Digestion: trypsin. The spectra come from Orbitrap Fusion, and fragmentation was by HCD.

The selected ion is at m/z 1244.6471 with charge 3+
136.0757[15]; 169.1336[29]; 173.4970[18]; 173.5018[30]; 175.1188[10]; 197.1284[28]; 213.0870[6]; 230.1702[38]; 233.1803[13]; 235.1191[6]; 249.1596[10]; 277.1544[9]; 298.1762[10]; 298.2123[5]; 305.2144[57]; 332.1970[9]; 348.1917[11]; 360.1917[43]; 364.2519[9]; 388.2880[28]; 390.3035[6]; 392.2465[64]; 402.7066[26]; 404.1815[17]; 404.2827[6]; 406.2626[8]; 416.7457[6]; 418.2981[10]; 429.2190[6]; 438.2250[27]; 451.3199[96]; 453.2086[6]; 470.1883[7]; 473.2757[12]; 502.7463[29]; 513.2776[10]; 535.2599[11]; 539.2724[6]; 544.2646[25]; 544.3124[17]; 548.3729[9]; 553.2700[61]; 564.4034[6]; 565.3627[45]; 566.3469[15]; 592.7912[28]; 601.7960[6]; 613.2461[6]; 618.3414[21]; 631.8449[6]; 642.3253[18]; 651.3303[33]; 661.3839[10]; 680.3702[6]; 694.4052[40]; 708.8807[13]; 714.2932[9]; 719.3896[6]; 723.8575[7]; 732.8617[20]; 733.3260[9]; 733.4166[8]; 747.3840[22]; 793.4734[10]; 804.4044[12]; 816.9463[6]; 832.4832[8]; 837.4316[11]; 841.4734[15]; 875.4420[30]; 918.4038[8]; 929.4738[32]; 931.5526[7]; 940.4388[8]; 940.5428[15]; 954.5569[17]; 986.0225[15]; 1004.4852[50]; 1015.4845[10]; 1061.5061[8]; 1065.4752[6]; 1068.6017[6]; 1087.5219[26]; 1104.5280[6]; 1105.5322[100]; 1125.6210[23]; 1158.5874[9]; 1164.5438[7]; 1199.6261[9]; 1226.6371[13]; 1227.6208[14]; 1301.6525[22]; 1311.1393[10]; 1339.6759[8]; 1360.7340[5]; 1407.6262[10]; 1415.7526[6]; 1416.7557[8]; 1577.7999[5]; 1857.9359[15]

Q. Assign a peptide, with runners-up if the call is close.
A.
* [+304.2071]-SPEEGAETPVYLALLPSGAEGPHGQFVQDK[+304.2071] (0.99)

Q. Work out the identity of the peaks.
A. 136.0757 (imm(Y)) | 298.1762 (internal TPV) | 298.2123 (internal LAL) | 305.2144 (whole tag) | 348.1917 (internal YLA) | 360.1917 (internal PVY) | 364.2519 (a1) | 392.2465 (b1) | 451.3199 (y1) | 473.2757 (internal PVYL) | 544.3124 (internal PVYLA) | 566.3469 (y2) | 613.2461 (internal PEEGAE) | 618.3414 (b3) | 631.8449 (y8++) | 680.3702 (y9++) | 694.4052 (y3) | 708.8807 (y10++) | 719.3896 (a4) | 747.3840 (b4) | 793.4734 (y4) | 804.4044 (b5) | 837.4316 (y13++) | 875.4420 (b6) | 929.4738 (y15++) | 940.5428 (y5) | 986.0225 (y16++) | 1004.4852 (b7) | 1068.6017 (y6) | 1087.5219 (b8-H2O) | 1105.5322 (b8) | 1125.6210 (y7) | 1301.6525 (b10) | 1416.7557 (y10) | 1577.7999 (b12) | 1857.9359 (y15)

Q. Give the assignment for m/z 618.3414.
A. Ion b3 is the peak at m/z 618.3414: the first 3 residues (SPE), charge 1+.